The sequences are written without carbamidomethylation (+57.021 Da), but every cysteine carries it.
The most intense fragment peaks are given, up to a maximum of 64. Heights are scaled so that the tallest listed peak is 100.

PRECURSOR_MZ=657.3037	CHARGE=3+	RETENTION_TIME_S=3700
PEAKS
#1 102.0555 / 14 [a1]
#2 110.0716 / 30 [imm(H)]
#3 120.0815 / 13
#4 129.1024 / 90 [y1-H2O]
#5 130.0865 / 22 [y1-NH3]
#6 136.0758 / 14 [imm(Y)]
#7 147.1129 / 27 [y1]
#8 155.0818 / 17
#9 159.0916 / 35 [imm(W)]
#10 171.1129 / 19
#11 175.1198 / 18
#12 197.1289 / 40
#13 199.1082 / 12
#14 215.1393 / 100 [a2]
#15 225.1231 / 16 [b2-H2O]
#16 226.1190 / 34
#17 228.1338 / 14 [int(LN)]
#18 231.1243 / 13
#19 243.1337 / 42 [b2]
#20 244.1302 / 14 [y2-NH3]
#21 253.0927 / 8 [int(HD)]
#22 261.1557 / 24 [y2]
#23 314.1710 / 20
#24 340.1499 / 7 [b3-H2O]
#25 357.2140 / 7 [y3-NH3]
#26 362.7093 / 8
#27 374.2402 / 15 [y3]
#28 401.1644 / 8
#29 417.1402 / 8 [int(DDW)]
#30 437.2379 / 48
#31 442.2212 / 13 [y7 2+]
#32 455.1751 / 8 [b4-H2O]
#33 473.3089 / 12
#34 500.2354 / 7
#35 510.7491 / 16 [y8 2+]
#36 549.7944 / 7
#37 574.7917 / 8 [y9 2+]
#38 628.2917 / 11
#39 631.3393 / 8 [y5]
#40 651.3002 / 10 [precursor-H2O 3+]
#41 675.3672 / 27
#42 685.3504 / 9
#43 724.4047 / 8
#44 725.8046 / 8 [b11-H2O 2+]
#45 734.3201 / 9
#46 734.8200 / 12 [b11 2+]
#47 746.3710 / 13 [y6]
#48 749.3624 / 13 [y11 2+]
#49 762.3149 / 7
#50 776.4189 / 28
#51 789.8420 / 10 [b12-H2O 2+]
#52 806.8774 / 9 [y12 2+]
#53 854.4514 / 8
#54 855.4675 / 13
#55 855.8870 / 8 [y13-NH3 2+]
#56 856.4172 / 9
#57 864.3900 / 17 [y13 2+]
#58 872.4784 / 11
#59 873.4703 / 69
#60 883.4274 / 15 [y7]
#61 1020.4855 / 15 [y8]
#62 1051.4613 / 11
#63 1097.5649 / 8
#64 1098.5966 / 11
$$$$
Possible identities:
- ELDDWYKHHDEQLNK (0.99)
Mods: none
Formula: C87H124N24O29
Calculated mass: 1968.8966 Da
Precursor error: -3.7 ppm
Backbone bonds with an ion: 12 of 14
Protein match: Clathrin light chain (DPMN_021210, A0A9D4NMH8)
Residues: 142-156
Residues whose order the peaks leave open: E1-L2, W5-Y6

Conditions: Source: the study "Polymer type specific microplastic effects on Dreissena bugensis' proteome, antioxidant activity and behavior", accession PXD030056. Species sampled: Dreissena rostriformis bugensis. Experimental condition: material: digestive gland. Cleavage enzyme: trypsin. The instrument was Q Exactive HF-X.